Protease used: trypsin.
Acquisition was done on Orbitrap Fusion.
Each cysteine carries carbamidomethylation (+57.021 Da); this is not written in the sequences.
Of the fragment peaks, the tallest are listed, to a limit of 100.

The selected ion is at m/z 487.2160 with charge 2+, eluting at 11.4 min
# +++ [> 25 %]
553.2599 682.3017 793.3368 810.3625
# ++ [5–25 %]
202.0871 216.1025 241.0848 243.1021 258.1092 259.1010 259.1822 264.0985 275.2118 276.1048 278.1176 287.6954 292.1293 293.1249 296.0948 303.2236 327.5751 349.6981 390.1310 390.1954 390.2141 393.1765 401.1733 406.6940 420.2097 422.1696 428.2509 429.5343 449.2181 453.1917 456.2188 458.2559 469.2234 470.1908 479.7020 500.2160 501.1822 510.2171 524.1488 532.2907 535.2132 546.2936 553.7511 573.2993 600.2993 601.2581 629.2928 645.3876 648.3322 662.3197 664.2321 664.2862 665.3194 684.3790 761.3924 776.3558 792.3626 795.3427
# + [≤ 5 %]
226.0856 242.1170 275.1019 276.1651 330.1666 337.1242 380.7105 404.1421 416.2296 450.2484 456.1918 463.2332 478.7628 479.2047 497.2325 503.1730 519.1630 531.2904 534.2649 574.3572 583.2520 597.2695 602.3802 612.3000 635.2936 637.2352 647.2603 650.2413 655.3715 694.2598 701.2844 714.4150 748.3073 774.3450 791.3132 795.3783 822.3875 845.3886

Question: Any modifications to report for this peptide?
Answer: None to report.

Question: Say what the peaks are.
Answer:
  390.1954 y3 +NEK
  553.2599 y4 +Y
  682.3017 y5 +E
  810.3625 y6 +Q
  292.1293 b2 +YQ
  664.2862 y5-H2O
  792.3626 y6-H2O
  793.3368 y6-NH3
  275.1019 b2-NH3
  404.1421 b3-NH3
  393.1765 a3
  535.2132 internal QEYN

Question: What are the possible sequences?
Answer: YQEYNEK - fairly high, 95%

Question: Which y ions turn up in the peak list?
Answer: y3, y4, y5 and y6.

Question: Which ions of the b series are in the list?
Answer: b2.